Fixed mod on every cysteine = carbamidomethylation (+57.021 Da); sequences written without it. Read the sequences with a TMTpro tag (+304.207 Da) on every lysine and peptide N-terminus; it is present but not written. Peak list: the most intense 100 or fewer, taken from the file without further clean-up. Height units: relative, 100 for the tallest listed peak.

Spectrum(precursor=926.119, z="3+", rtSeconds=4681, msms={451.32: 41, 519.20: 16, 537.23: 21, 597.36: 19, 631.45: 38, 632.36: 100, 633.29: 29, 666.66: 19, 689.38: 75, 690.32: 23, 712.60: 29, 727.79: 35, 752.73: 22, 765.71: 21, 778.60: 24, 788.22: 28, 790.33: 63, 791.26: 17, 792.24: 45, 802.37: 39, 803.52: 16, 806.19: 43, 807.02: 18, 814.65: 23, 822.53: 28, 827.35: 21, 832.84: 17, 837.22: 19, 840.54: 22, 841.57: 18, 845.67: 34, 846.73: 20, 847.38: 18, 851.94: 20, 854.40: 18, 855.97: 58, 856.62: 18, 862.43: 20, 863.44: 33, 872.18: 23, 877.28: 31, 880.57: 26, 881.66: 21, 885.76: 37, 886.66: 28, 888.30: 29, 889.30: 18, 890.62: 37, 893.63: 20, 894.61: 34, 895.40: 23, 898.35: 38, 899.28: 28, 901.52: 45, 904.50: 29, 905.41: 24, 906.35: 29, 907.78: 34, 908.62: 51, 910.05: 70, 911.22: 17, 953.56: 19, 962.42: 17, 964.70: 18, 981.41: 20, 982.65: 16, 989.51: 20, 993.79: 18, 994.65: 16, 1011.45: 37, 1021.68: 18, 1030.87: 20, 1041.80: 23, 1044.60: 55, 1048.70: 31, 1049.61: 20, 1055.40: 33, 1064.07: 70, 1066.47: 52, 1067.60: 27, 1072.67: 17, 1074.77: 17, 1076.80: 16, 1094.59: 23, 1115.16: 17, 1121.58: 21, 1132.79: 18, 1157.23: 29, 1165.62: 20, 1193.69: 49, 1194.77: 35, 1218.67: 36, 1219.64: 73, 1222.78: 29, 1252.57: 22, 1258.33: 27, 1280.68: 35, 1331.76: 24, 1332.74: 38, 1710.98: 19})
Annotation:
632.36 y6
689.38 y7 +G
790.33 y8 +T
1066.47 y10 +FE
1165.62 y11 +V
792.24 y15++
631.45 b4
890.62 b7 +GDS
1094.59 b9 +GF
1193.69 b10 +V
1710.98 b15
855.97 b15++
1044.60 b18++ +FET
1121.58 b20++ +GP
1157.23 b21++ +A
1222.78 b22++ +M
1258.33 b23++ +A
1064.07 b19-H2O++
1280.68 y12 or b11
633.29 y6 M+1
690.32 y7 M+1
791.26 y8 M+1
1067.60 y10 M+1
1194.77 b10 M+1
Candidate: VGAVGDSGFVSSEDVFETGPAMASR
Confidence: 99%
Alternatives: none
Modifications: only the fixed ones | Formula: C113[13C]7H187N29[15N]2O42S | Backbone bonds with an ion: 13 of 24 | Order taken from the database: V1-V4, G5-S7, G8-F9, S11-D14, F16-E17, S24-R25

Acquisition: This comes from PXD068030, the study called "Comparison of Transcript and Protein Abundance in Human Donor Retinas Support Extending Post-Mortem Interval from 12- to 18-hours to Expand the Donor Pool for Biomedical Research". This one is from Homo sapiens. Peptides were generated by digestion with trypsin. Fragmentation by CID; spectra measured on Orbitrap Eclipse. The fragment scans are low resolution (about ±0.5 m/z).